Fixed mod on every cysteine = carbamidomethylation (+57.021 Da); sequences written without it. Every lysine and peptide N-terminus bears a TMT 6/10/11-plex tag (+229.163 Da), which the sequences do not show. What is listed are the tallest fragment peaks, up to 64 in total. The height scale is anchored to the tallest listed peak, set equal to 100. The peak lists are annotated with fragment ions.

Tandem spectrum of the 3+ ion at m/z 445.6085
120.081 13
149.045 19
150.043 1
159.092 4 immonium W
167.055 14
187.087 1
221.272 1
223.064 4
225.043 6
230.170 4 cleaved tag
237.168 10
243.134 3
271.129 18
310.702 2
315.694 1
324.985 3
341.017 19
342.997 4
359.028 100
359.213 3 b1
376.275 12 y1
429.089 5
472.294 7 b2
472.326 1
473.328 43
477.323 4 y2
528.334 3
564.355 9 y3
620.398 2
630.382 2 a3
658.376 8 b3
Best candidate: ELWISTK 0.90
Calculated monoisotopic mass: 1333.8011 Da
Share of listed intensity explained: 16%
Bond coverage: 6 of 6
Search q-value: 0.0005
Source protein: D-galactarate dehydratase (DQK91_14340, A0A6P1ZDD1)

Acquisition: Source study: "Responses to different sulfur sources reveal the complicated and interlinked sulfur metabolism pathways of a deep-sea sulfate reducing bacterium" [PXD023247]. The sample analysed here came from Oceanidesulfovibrio marinus. Sample conditions: run type: fraction series; strain: CS1; material: cells. The protease here was trypsin. Mass spectrometer: Q Exactive Plus. Fragmentation method: HCD.